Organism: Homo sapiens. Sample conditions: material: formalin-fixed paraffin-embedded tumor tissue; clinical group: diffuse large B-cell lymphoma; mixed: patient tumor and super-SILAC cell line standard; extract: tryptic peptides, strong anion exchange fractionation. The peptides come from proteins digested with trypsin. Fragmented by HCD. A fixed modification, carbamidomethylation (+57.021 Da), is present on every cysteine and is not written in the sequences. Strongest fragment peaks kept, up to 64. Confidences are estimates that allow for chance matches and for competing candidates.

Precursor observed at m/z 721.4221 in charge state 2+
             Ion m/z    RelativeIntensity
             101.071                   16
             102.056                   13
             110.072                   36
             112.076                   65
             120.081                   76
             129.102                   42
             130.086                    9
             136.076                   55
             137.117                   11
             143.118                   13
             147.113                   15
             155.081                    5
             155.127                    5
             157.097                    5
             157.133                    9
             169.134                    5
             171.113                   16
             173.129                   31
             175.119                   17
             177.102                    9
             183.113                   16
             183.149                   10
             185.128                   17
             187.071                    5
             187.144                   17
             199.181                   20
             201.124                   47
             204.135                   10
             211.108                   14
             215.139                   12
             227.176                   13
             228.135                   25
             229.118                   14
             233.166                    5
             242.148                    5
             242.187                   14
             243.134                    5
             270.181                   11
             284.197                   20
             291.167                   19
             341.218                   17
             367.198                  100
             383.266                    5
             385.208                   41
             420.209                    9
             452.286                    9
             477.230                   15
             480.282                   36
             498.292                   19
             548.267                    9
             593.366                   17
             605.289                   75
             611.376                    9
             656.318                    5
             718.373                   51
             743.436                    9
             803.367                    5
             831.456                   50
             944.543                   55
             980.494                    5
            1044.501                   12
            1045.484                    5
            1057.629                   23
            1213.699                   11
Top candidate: (+42.01)-DVKLLLLGAGESGK
Est. probability: 0.98
Lower-ranked matches: none
PTMs: acetylation on the N-terminus; Formula: C64H112N16O21; Calculated mass: 1440.8188 Da; Precursor error: +7.5 ppm; Share of listed intensity explained: 55%; Source protein: Guanine nucleotide-binding protein G(o) subunit alpha (GNAO1, P09471); Protein positions: 33-46; Precursor neutral mass: 1440.830 Da; Residues the ladder does not order: D1-V2
Ion assignments: 147.113 -> y1, 204.135 -> y2, 291.167 -> y3, 420.209 -> y4, 477.230 -> y5, 548.267 -> y6, 605.289 -> y7, 718.373 -> y8, 831.456 -> y9, 944.543 -> y10, 1057.629 -> y11, 593.366 -> y12++, 385.208 -> b3, 498.292 -> b4, 611.376 -> b5, 129.102 -> y1-H2O, 130.086 -> y1-NH3, 367.198 -> b3-H2O, 480.282 -> b4-H2O, 229.118 -> a2, 143.118 -> internal LG-CO, 171.113 -> internal LG, 187.071 -> internal GE, 199.181 -> internal LL-CO, 227.176 -> internal LL, 242.148 -> internal LGA, 242.187 -> internal KL, 284.197 -> internal LLG, 102.056 -> immonium E